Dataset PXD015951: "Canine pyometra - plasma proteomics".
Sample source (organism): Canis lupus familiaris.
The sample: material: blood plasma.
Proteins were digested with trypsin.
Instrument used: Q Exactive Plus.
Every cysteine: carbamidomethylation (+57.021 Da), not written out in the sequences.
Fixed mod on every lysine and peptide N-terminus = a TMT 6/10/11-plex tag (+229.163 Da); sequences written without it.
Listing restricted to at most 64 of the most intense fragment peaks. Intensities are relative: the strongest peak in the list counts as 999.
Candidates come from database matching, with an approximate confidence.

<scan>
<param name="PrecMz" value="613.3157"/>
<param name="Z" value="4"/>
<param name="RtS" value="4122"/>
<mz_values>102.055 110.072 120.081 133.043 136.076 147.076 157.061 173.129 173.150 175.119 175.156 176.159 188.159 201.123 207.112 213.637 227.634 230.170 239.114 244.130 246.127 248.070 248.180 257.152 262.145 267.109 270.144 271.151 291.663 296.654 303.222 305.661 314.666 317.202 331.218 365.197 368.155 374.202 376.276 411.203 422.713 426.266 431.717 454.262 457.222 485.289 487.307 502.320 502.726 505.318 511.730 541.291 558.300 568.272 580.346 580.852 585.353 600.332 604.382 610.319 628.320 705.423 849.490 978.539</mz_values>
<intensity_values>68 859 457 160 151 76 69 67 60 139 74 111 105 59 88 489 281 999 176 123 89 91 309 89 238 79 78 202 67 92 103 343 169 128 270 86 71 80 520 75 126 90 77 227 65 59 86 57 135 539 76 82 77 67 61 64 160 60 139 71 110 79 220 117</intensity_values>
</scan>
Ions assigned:
ion	m/z
immonium E	102.055
immonium H	110.072
immonium F	120.081
immonium C(cam)	133.043
internal VT-CO	173.129
internal VT	201.123
b2++	227.634
whole tag	230.170
internal TH	239.114
internal SC	248.070
b3-H2O++	262.145
internal HE	267.109
b3++	271.151
b4-H2O++	305.661
b4++	314.666
b1	317.202
internal THE	368.155
y1	376.276
b6-H2O++	422.713
a2	426.266
b6++	431.717
b2	454.262
y2-H2O	487.307
b7-H2O++	502.726
y2	505.318
b7++	511.730
b3	541.291
y8++	558.300
b8++	568.272
a4	600.332
y3	604.382
b4-H2O	610.319
b4	628.320
y4	705.423
y6	849.490
y7	978.539
Candidate sequences: {"SHSSFSCLVTHEGSTVEK": "99%"}
Modified residues: only the fixed ones
Formula: C99[13C]8H170N26[15N]2O35S
Calculated mass: 2449.2313 Da
Error: +1.0 ppm
Explained intensity: 69%
Backbone bonds with an ion: 14 of 17
Observed mass: 2449.234 Da
Stretches of unproven order: F5-S6, V9-T10, G13-S14